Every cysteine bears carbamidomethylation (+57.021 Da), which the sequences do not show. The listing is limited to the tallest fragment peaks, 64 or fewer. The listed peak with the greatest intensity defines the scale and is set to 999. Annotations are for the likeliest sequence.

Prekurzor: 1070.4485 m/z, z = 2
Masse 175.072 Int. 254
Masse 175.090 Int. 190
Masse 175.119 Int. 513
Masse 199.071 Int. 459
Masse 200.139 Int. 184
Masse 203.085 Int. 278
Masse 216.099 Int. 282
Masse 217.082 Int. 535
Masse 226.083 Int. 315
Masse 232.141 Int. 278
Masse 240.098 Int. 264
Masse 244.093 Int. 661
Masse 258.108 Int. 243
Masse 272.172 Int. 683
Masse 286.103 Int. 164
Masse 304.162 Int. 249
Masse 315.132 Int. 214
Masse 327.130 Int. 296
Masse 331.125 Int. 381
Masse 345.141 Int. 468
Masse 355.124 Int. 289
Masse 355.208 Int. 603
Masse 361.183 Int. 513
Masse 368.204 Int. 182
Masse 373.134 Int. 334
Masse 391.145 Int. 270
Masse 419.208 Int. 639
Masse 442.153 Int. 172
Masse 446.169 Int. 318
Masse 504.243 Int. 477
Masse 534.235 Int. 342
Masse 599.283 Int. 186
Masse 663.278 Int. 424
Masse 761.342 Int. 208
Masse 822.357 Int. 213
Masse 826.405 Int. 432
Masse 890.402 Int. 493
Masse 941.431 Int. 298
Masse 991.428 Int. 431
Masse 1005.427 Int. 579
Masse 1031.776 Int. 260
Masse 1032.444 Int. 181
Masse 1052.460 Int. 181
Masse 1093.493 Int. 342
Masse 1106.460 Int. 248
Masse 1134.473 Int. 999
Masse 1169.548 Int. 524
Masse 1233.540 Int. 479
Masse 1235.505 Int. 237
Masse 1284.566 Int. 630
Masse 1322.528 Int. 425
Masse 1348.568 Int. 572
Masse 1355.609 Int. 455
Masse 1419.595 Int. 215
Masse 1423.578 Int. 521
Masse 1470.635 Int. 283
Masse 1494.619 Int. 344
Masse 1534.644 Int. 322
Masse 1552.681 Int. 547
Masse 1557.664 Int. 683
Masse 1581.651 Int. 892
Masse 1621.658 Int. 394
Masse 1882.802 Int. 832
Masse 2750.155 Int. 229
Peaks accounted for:
mz,ion
175.12,y1 +R
304.16,y2 +E
504.24,y4 +AE
761.34,y7 +AAD
991.43,y9 +TE
1106.46,y10 +D
1235.51,y11 +E
1322.53,y12 +S
1423.58,y13 +T
1494.62,y14 +A
1581.65,y15 +S
203.09,b2 +MA
446.17,b4 +EN
175.09,a2
258.11,int(AAD)
315.13,int(AEN)
Peptide call: MAENISATSEDTEAADAEER (confidence 0.99)
PTMs: none
Chemical formula: C83H134N24O40S
Mass error: -4.0 ppm
Bond coverage: 13 of 19
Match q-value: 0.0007
Residues whose order the peaks leave open: M1-A2, E3-N4, T12-E13, A14-D16, A17-E18

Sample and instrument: Organisms in this study: Spodoptera frugiperda and Trichoplusia ni. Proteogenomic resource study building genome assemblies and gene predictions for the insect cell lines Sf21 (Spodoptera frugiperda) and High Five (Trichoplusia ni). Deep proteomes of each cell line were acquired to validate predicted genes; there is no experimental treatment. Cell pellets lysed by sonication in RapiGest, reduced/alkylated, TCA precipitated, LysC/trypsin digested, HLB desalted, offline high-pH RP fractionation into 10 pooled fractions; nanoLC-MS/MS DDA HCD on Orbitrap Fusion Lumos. Enzyme: trypsin. The software merged each recognised isotope cluster into one peak at charge 1.